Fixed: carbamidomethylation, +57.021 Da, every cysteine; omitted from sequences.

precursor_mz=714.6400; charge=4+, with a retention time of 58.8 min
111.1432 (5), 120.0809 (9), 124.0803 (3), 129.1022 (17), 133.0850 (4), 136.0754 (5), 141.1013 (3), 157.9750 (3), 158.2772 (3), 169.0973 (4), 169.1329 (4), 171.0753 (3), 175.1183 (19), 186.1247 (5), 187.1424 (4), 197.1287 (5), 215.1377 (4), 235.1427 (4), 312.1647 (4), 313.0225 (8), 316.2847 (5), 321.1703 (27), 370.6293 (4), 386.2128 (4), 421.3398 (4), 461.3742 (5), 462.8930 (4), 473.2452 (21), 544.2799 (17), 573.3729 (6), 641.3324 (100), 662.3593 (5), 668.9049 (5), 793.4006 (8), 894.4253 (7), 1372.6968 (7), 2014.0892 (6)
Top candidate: GKIDMLQ[Deamidated]AEVTALKTLVITSTPASPNR
Assignment confidence: tentative, 50%
Other candidates: GKIDMLQAEVTALKTLVITSTPASPNR at M+1 [speculative, 10%]; something else [tentative, 40%]
The 1 Da shift has two readings: isotope or deamidation.
Observed mass: 2854.531 Da
Peak assignments for the first candidate:
- y1 +R, 175.1183
- y3 +PN, 386.2128
- y4 +S, 473.2452
- y5 +A, 544.2799
- y6 +P, 641.3324
- y6++, 321.1703
- b2 +GK, 186.1247
- y6-H2O++, 312.1647
- b2-NH3, 169.0973
- b3-H2O++, 141.1013
- internal-TL-CO, 187.1424
- internal-TL-H2O, 197.1287
- internal-TL, 215.1377

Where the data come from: This one is from Homo sapiens. The protease used was trypsin. Note that fragmentation was by HCD.